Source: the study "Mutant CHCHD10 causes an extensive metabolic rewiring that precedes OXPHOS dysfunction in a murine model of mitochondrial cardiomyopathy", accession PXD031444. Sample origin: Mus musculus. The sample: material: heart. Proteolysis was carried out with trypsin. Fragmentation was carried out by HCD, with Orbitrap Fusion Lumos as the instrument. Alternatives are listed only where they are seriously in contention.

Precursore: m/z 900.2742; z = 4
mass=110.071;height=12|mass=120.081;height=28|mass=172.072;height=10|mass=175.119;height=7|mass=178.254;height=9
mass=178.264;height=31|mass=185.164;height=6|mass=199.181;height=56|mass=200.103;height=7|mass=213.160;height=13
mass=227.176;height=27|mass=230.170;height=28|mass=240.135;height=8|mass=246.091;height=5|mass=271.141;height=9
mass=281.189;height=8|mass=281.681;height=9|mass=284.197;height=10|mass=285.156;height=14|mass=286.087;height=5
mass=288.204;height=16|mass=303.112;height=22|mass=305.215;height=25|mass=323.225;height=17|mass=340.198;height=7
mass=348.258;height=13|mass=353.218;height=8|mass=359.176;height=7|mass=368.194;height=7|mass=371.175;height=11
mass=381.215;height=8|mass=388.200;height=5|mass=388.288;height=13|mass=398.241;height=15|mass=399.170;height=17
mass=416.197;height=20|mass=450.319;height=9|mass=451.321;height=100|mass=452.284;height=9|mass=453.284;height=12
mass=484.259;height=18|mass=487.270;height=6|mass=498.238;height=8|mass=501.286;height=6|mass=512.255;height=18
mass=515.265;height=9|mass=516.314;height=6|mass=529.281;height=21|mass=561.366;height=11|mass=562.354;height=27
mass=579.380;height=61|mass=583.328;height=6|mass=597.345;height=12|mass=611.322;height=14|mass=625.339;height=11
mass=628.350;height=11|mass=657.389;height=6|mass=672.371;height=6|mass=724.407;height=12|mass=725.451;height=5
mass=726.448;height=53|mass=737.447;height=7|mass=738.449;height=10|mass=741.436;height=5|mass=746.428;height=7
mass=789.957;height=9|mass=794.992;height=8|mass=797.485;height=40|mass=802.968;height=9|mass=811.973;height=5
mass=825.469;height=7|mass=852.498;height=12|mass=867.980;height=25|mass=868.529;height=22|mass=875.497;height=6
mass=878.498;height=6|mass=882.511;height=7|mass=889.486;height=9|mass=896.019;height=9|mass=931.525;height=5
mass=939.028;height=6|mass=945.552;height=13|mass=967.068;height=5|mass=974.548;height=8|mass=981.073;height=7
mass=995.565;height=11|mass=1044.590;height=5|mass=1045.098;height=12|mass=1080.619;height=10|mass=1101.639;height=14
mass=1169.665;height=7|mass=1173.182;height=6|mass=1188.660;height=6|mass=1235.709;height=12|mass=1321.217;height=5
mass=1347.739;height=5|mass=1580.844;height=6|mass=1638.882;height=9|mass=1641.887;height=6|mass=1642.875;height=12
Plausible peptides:
1. LLGNMIVIVLGHHLGK[+304.2071]DFTPAAQAAFQK[+304.2071], 99%
Molecular formula: C154[13C]14H271N39[15N]4O41S
Explained intensity: 57%
Backbone bonds with an ion: 13 of 27
Observed mass: 3597.068 Da
Residues the ladder does not order: I6-V7, I8-H12, H13-L14, G15-T19, P20-Q23
Fragment matches: {"immonium H": 110.071, "immonium F": 120.081, "int. GN": 172.072, "int. IV-CO": 185.164, "a2": 199.181, "int. AQ": 200.103, "int. IV": 213.160, "b2": 227.176, "int. PAA": 240.135, "int. NM": 246.091, "int. AAQ": 271.141, "y2-NH3++": 281.681, "b3": 284.197, "int. LGN": 285.156, "int. GNM": 303.112, "whole tag": 305.215, "int. NMI": 359.176, "int. PAAQ": 368.194, "b4-NH3": 381.215, "b4": 398.241, "int. LGNM": 416.197, "y1": 451.321, "a5": 501.286, "b5-NH3": 512.255, "b5": 529.281, "y2-H2O": 561.366, "y2-NH3": 562.354, "y2": 579.380, "b6-NH3": 625.339, "b7-NH3": 724.407, "y3": 726.448, "b7": 741.436, "y4": 797.485, "y5": 868.529, "precursor-NH3++++": 896.019, "y14++": 1044.590, "y14++ iso1": 1045.098, "y16++": 1169.665, "b19-H2O++": 1173.182, "y9": 1235.709, "y12-H2O": 1580.844}